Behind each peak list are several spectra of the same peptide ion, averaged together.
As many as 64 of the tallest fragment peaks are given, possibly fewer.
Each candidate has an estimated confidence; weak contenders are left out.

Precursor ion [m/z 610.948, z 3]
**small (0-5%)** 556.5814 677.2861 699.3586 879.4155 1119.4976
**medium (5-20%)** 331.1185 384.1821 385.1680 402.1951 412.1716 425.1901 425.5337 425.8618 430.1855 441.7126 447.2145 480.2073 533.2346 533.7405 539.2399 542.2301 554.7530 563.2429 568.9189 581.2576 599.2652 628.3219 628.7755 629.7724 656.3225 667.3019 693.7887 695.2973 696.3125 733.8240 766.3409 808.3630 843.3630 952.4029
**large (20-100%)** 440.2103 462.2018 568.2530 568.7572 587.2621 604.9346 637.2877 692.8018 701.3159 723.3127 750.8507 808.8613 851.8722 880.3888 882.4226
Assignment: AGSDVQHAADRPGC[Carbamidomethyl]SFR [confident]
Modified residues: carbamidomethylation on C14
Chemical formula: C74H115N27O26S
Monoisotopic mass: 1829.8227 Da
Intensity explained: 78%
Bond coverage: 10 of 16
Explained peaks: 723.3127 -> y6 | 879.4155 -> y7 | 440.2103 -> y7^2 | 533.2346 -> y9^2 | 568.7572 -> y10^2 | 637.2877 -> y11^2 | 701.3159 -> y12^2 | 750.8507 -> y13^2 | 808.3630 -> y14^2 | 539.2399 -> y14^3 | 851.8722 -> y15^2 | 568.2530 -> y15^3 | 880.3888 -> y16^2 | 587.2621 -> y16^3 | 331.1185 -> b4 | 430.1855 -> b5 | 695.2973 -> b7 | 766.3409 -> b8 | 952.4029 -> b10 | 554.7530 -> b11^2 | 1119.4976 -> y10-NH3 | 628.7755 -> y11-NH3^2 | 692.8018 -> y12-NH3^2 | 843.3630 -> y15-NH3^2 | 412.1716 -> b5-H2O | 677.2861 -> b7-H2O | 402.1951 -> a5 | 667.3019 -> a7 | 604.9346 -> prec-H2O^3 | 480.2073 -> internal-DVQH | 533.7405 -> y9^2 isotope | 696.3125 -> b7 isotope | 808.8613 -> y14^2 isotope

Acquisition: Derived from Zea mays. Fragmentation mode: CID.